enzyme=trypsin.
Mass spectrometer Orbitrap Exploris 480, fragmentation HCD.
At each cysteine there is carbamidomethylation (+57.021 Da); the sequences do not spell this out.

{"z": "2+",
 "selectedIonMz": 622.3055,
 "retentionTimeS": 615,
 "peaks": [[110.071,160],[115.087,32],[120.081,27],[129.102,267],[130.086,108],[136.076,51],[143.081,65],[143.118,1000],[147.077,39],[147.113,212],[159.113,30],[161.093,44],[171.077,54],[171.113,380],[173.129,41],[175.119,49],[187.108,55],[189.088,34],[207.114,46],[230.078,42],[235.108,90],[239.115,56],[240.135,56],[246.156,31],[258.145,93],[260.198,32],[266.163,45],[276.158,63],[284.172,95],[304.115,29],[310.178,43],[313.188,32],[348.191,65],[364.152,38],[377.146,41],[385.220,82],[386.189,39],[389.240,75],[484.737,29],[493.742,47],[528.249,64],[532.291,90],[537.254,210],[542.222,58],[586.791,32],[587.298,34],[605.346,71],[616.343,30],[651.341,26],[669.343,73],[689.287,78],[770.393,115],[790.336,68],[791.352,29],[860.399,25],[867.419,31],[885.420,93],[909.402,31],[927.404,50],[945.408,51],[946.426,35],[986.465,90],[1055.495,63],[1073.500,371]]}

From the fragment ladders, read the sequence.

Converting the precursor at m/z 622.3055 (2+) to neutral mass gives 1242.596 Da.

From a start of water plus a proton (19.018), the y ions read from the C-terminal end:
y1 147.113: +128.095 = K
y2 284.172: +137.059 = H
y3 385.220: +101.048 = T
y4 532.291: +147.071 = F
y5 669.343: +137.052 = H
y6 770.393: +101.050 = T
y7 885.420: +115.027 = D
y8 986.465: +101.045 = T
y9 1073.500: +87.035 = S
Beyond the last y ion, up to the whole peptide (MH+): 170.10 = a gap that may be A + V, or G + L/I (this step gives no order)

b series, read from the N-terminus, beginning at a proton (1.007):
b2 171.113: +170.106 = a gap that may be A + V, or G + L/I (this step gives no order)
b3 258.145: +87.032 = S

Reading, N- to C-terminus: (170.106 Da)STDTHFTHK (unresolved stretches are given as masses).

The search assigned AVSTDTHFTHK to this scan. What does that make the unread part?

Gap 170.106 -> AV (170.106)
Whole peptide: calculated 1242.599 Da, measured 1242.596.

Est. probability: 0.99
Ion assignments: y1 147.113, y2 284.172, y3 385.220, y4 532.291, y5 669.343, y6 770.393, y7 885.420, y8 986.465, y8++ 493.742, y9 1073.500, y9++ 537.254, y10++ 586.791, b2 171.113, b3 258.145, y1-H2O 129.102, y1-NH3 130.086, y2-H2O 266.163, y5-H2O 651.341, y7-H2O 867.419, y8-H2O++ 484.737, y9-H2O 1055.495, y9-H2O++ 528.249, b3-H2O 240.135, a2 143.118, internal VS-CO 159.113, internal ST-CO 161.093, internal ST-H2O 171.077, internal VS 187.108, internal ST 189.088, internal TH 239.115, internal STD 304.115, imm(H) 110.071, imm(F) 120.081, y10++ 13C 587.298